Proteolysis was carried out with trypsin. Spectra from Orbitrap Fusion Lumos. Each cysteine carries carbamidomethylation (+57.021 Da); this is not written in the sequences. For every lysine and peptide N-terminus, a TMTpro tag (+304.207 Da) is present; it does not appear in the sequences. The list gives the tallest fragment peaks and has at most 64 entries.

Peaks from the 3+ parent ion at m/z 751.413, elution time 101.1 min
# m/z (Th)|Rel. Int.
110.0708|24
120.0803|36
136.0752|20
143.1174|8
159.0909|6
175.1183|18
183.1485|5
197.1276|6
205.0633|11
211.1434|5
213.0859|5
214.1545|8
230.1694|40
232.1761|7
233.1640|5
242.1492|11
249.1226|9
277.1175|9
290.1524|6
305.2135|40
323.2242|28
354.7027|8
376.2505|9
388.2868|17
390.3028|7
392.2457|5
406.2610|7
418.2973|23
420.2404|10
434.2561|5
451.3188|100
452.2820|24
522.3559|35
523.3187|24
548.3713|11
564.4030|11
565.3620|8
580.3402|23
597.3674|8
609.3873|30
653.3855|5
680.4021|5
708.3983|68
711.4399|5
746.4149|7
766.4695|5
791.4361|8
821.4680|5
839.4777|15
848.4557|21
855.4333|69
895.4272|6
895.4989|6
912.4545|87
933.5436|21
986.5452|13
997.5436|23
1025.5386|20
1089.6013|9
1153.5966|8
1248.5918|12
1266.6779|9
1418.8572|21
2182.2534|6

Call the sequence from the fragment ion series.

Converting the precursor at m/z 751.413 (3+) to neutral mass gives 2251.217 Da.

y series, C-terminal residue first, counted from water plus a proton (19.018):
y1 451.3188: +432.3010 = K(+304.21)
y2 522.3559: +71.0371 = A
y3 609.3873: +87.0314 = S
y5 839.4777: +230.0904 = a mass that would fit E + T, or M + V
y6 986.5452: +147.0675 = F
From: last y ion; to: whole peptide (MH+); difference: 1265.68 = a gap of unknown composition

b ions read from the N-terminal end; the starting point is a proton (1.007):
b1 452.2820: +451.2747 = F with the terminal +304.21
b2 523.3187: +71.0367 = A
b3 580.3402: +57.0215 = G
b4 708.3983: +128.0581 = Q
b5 855.4333: +147.0350 = M(+15.99)
b6 912.4545: +57.0212 = G
b7 1025.5386: +113.0841 = L/I
b8 1153.5966: +128.0580 = Q
b9 1266.6779: +113.0813 = L/I

Reading, N- to C-terminus: FAGQM[Oxidation]GLQLF<gap 230.0904>SAK (unresolved stretches are given as masses). Read L as L or I.

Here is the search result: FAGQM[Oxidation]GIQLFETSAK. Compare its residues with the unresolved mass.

230.0904 Da is ET, whose residues add up to 230.090.
The peptide's calculated mass is 2251.217 Da.

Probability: 99%
Ions assigned: immonium F 120.08; internal M[Oxidation]G 205.06; internal IQ-CO 214.15; internal IQ 242.15; internal FE-CO 249.12; internal FE 277.12; whole tag 305.21; y5²⁺ 420.24; y1 451.32; b1 452.28; y2 522.36; b2 523.32; b3 580.34; y3 609.39; a4 680.40; b4 708.40; b5-CH4SO 791.44; y5-H2O 821.47; y5 839.48; b6-CH4SO 848.46; b5 855.43; b6-NH3 895.43; b6 912.45; y6 986.55; a7 997.54; b7 1025.54; b8-CH4SO 1089.60; b8 1153.60; b9 1266.68